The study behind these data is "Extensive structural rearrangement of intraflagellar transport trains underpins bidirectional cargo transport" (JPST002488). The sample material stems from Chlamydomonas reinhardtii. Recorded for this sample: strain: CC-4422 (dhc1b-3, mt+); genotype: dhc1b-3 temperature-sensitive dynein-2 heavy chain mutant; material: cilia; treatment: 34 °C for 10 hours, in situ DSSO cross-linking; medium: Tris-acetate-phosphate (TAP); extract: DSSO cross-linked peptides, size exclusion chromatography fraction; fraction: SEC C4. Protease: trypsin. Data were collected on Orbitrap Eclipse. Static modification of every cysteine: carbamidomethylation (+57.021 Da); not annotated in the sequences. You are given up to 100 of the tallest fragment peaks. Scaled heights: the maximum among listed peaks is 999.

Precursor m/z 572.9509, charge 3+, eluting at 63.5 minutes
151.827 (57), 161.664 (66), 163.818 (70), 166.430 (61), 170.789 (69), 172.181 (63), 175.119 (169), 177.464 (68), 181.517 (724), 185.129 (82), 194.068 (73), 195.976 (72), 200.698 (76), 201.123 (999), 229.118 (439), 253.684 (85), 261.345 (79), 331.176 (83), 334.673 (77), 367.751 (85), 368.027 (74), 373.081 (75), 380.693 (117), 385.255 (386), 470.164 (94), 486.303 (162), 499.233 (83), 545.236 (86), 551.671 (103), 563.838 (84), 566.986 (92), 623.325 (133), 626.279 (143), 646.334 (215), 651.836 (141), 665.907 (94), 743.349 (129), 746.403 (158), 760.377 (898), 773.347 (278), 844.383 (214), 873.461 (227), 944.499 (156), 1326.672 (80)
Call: DLADGPGFAINCTPLR (near certain)
Elemental formula: C74H117N21O24S | Backbone bonds with an ion: 11 of 15 | Source protein: ADP-ribosylation factor-like protein 2-binding protein (CHLRE_19g751247v5, A0A2K3CNH1) | Organism: Chlamydomonas reinhardtii
Annotated peaks: 201.123 [a2]; 760.377 [y6]; 229.118 [b2]; 385.255 [y3]; 773.347 [b8]; 873.461 [y7]; 646.334 [y5]; 844.383 [b9]; 175.119 [y1]; 486.303 [y4]; 944.499 [y8]; 626.279 [b7]; 651.836 [y12(2+)]; 623.325 [y11(2+)]; 743.349 [y6-NH3]; 380.693 [y6(2+)]; 185.129 [internal LA]